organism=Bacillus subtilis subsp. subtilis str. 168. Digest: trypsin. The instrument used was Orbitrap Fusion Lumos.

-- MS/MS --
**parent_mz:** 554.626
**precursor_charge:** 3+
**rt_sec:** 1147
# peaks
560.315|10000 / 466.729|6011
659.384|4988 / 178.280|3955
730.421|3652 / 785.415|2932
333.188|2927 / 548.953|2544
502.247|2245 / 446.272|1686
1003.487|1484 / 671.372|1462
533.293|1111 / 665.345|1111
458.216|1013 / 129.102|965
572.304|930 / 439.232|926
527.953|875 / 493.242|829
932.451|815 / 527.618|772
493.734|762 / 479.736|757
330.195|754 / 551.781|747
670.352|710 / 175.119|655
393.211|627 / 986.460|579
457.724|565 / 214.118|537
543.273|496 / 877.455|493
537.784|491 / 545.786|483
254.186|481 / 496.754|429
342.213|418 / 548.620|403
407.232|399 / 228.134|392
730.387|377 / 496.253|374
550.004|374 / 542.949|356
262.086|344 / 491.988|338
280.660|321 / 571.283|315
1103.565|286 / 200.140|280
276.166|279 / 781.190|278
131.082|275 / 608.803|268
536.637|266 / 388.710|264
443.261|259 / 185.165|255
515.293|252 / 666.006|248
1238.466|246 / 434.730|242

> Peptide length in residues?
Residue count: 15.

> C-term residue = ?
R, that is, arginine.

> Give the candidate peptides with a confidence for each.
KVNTEVNM[Oxidation]AVNLGTR
Posterior probability: 99%
Lower-ranked matches: none

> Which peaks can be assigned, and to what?
560.315 [y5]; 466.729 [b8^2+]; 659.384 [y6]; 730.421 [y7]; 785.415 [b7]; 333.188 [y3]; 548.953 [p-NH3^3+]; 502.247 [b9^2+]; 446.272 [y4]; 1003.487 [b9]; 671.372 [b6]; 533.293 [p-CH4SO^3+]; 665.345 [b12^2+]; 458.216 [b8-NH3^2+]; 572.304 [b5]; 439.232 [y8^2+]; 493.242 [b9-H2O^2+]; 932.451 [b8]; 493.734 [b9-NH3^2+]; 330.195 [y6^2+]; 551.781 [b10^2+]; 175.119 [y1]; 393.211 [b7^2+]; 986.460 [b9-NH3]; 457.724 [b8-H2O^2+]; 214.118 [int VN]; 543.273 [b10-NH3^2+]; 877.455 [y8]; 545.786 [y10^2+]; 496.754 [y9^2+ isotope]; 342.213 [b3]; 548.620 [p-H2O^3+]; 407.232 [y8-CH4SO^2+]; 228.134 [int NL]; 496.253 [y9^2+]; 262.086 [int NM[Oxidation]]; 280.660 [y5^2+]; 200.140 [int NL-CO]; 276.166 [y2]; 608.803 [b11^2+]; 443.261 [b4]

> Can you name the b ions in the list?
b3, b4, b5, b6, b7, b8, b9, b10, b11 and b12.

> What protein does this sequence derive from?
Intracellular exo-alpha-(1->5)-L-arabinofuranosidase 1 (abfA, P94531), residues 116 to 130.

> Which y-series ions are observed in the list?
y1, y2, y3, y4, y5, y6, y7, y8, y9 and y10.